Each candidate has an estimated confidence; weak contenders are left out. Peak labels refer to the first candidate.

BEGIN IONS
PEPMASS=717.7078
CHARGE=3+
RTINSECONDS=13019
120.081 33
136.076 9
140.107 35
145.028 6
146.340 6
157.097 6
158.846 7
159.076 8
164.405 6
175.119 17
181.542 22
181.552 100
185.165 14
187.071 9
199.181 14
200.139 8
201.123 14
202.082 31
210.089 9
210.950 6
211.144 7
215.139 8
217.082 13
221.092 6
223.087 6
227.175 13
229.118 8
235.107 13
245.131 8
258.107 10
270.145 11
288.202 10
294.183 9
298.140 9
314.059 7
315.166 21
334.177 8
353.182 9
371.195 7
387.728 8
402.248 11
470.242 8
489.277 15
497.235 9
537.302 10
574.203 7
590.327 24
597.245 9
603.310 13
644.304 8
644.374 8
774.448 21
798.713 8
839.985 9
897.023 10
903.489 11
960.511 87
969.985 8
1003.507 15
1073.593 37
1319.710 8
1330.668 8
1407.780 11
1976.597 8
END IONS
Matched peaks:
y1 +R: 175.12
y2 +L: 288.20
y3 +N: 402.25
y4 +S: 489.28
y5 +T: 590.33
y6 +K[+56.0262]: 774.45
y6(2+): 387.73
y7 +E: 903.49
y8 +G: 960.51
y9 +L: 1073.59
y9(2+): 537.30
b2 +SN: 202.08
b3 +L: 315.17
b3-17: 298.14
internal SFV: 334.18
internal GEK[+56.0262]-18: 353.18
internal GEK[+56.0262]: 371.20
immonium F: 120.08
Best hit: SNLMDAISFVLGEK[+56.0262]TSNLR, highly likely, 90%
Mods: propionylation on K14
Chemical formula: C93H155N25O31S
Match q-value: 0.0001
Protein: Structural maintenance of chromosomes protein 1A (SMC1A, Q14683)
Location: 39-57
Protein's organism: Homo sapiens
Order taken from the database: S1-N2, M4-V10

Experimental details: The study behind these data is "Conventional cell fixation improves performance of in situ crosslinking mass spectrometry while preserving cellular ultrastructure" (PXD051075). The study covers Escherichia coli and Homo sapiens. Sample details: strain: A549; material: cells; treatment: 4% formaldehyde fixation; dose: 1 mM labeling reagent; time: 30 min labeling; medium: Ham's F-12K with 10% FBS. enzyme=trypsin. How were the spectra acquired? On Orbitrap Eclipse, using HCD.